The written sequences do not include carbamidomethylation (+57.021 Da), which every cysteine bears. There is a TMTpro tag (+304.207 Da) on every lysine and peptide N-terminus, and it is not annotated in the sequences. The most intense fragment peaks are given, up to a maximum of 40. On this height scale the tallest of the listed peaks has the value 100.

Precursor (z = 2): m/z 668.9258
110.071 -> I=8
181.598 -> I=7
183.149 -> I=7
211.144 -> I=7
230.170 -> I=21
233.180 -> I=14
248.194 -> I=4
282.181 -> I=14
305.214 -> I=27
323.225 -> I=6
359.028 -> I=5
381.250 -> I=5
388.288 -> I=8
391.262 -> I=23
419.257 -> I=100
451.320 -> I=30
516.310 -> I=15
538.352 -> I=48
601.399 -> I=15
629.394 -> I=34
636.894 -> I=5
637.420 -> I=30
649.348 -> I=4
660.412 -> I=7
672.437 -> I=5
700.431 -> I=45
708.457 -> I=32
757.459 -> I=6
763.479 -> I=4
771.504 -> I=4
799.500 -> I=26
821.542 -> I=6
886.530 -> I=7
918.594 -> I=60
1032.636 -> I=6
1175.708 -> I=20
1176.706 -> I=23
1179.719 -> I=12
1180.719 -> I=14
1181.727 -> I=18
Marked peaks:
- 451.32: y_1
- 538.35: y_2
- 637.42: y_3
- 708.46: y_4
- 821.54: y_5
- 918.59: y_6
- 419.26: b_1
- 516.31: b_2
- 629.39: b_3
- 700.43: b_4
- 799.50: b_5
- 886.53: b_6
- 391.26: a_1
- 601.40: a_3
- 672.44: a_4
- 771.50: a_5
- 660.41: precursor-17^2
- 183.15: int(PL-28)
- 211.14: int(PL)
- 282.18: int(PLA)
- 381.25: int(PLAV)
- 305.21: intact tag
Candidate sequences: {"NPLAVSK": "high, 99%"}
Chemical formula: C48[13C]14H107N11[15N]4O16
Calculated mass: 1335.8371 Da
Explained intensity: 75%
Cleavages seen: 6 of 6
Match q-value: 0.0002
Source protein: 2-Hydroxyacid oxidase 1 (Hao1, Q9WU19)
Protein positions: 363-369
Measured neutral mass: 1335.837 Da
Residues the ladder does not order: none

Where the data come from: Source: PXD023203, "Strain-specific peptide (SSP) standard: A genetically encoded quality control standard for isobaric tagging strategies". Sample: Mus musculus. Sample conditions: material: liver; mixed channels: liver from 8 mouse strains (129S1/SvImJ, A/J, C57BL/6J, CAST/EiJ, NOD/ShiLtJ, NZO/HlLtJ, PWK/PhJ, WSB/EiJ). Proteins were cut into peptides with trypsin. Fragmentation was carried out by HCD, with Orbitrap Eclipse as the instrument.